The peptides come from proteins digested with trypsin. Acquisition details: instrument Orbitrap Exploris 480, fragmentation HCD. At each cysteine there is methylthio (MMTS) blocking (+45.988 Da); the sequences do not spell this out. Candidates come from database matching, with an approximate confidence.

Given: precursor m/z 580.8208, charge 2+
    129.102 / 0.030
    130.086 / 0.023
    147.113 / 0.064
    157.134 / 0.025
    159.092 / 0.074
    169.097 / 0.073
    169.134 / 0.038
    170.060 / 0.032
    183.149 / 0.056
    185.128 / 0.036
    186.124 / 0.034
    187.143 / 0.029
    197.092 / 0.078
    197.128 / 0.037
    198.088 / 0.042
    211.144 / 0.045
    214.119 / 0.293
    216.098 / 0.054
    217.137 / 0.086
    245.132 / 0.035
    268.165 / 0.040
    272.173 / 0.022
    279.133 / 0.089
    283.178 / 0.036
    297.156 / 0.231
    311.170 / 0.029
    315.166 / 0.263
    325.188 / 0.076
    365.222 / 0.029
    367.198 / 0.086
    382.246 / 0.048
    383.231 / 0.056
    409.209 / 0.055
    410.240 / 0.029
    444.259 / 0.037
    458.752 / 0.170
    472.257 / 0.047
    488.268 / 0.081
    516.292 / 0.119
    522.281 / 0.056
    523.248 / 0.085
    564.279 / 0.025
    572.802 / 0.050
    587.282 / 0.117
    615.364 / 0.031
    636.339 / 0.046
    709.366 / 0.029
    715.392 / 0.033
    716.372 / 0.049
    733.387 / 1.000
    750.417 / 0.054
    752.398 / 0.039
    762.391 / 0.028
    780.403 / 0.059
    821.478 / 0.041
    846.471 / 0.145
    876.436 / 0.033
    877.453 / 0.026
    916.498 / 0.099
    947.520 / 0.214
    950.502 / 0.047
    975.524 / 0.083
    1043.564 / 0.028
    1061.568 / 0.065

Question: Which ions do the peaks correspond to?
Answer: y1-H2O (129.102), y1-NH3 (130.086), y1 (147.113), internal-LP-CO (183.149), a2 (186.124), b2-NH3 (197.092), internal-NT-H2O (198.088), internal-LP (211.144), b2 (214.119), internal-NT (216.098), b3-H2O (297.156), b3 (315.166), internal-PLN (325.188), y6^2 (367.198), y3 (409.209), b4-H2O (410.240), internal-PLNF (472.257), y9-H2O^2 (522.281), y4 (523.248), internal-PLNFD (587.282), y5 (636.339), y6 (733.387), y7 (846.471), y8 (947.520), y9 (1061.568)

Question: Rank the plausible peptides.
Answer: VNTLPLNFDK
Confidence: firm
Also possible: none

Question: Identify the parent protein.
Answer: Alpha-1-macroglobulin (A1m, Q63041), residues 1369 to 1378 (shared; other genes: 1).

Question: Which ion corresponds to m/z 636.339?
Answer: Identity of m/z 636.339: y5 - the last 5 residues (LNFDK), charge 1+.

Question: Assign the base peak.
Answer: You are looking at y6 at m/z 733.387, which corresponds to the last 6 residues (PLNFDK), charge 1+.